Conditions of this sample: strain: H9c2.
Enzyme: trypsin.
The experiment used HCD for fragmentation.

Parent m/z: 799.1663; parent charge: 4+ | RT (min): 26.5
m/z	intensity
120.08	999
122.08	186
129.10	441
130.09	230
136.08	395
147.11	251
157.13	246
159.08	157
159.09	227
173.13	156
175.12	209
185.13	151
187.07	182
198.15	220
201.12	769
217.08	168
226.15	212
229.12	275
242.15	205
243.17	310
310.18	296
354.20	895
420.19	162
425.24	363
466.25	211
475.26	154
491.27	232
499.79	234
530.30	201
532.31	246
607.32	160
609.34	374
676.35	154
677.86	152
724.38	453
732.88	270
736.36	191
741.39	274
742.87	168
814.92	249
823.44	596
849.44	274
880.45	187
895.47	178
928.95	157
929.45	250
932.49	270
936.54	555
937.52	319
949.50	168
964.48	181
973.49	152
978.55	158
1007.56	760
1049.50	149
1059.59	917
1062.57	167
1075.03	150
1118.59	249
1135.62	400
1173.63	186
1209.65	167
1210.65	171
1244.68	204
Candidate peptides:
1) QHKLEEALLFSGQFMDALQALVDWLYK | confident, 99%
Modified residues: none; Formula: C149H225N35O41S; Error: +1.3 ppm; Share of listed intensity explained: 55%; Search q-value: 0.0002; Residues whose order the peaks leave open: Q1-L8, L9-F10, S11-Q13, D16-A17, W24-L25
Annotation:
imm F: 120.08
y1-H2O: 129.10
y1-NH3: 130.09
imm Y: 136.08
y1: 147.11
int. AL-CO: 157.13
int. DA-CO: 159.08
imm W: 159.09
int. AL: 185.13
int. DA: 187.07
int. LQ: 242.15
y2: 310.18
int. FSGQ: 420.19
b8-H2O++: 466.25
b8++: 475.26
y4: 609.34
y5: 724.38
b13-NH3++: 732.88
b13++: 741.39
b14++: 814.92
y6: 823.44
b15++: 880.45
b16-H2O++: 928.95
b16-NH3++: 929.45
b8-NH3: 932.49
y7: 936.54
b8: 949.50
b17-H2O++: 964.48
b17++: 973.49
y8: 1007.56
y9-NH3: 1118.59
y9: 1135.62
b10: 1209.65
b10 M+1: 1210.65